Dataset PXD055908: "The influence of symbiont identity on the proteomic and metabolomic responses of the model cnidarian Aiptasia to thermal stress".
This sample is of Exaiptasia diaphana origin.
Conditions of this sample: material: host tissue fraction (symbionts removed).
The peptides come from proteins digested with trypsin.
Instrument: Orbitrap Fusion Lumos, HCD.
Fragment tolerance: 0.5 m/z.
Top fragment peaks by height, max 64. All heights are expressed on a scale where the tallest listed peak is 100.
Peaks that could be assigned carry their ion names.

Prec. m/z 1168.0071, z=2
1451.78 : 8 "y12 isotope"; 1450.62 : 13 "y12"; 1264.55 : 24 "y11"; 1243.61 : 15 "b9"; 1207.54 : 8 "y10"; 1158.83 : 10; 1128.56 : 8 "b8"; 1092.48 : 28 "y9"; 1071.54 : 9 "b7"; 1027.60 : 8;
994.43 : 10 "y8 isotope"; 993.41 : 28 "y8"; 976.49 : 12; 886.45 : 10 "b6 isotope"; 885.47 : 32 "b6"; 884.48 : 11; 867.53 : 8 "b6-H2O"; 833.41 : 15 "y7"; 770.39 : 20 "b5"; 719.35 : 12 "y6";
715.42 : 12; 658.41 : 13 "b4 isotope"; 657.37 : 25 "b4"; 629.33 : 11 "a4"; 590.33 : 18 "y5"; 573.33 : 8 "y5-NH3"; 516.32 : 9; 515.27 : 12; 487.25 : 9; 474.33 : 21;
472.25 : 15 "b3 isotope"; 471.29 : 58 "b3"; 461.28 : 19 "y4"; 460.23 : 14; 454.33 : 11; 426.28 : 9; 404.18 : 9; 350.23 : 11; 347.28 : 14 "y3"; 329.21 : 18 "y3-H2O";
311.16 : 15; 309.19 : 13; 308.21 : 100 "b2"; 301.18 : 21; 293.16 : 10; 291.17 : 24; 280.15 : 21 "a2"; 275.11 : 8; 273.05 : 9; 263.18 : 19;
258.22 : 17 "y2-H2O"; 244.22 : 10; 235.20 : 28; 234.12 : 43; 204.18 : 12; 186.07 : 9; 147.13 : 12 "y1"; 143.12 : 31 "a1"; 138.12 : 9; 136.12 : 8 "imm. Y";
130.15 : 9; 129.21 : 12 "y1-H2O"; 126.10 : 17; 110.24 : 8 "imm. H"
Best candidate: (cam)-LHYWLDWGDVC(cam)NEENAEK [weak, 50%]; LH(cam)YWLDWGDVC(cam)NEENAEK [very weak, 25%]; another sequence or form [very weak, 25%]
Too few site-determining ions to place the modification firmly.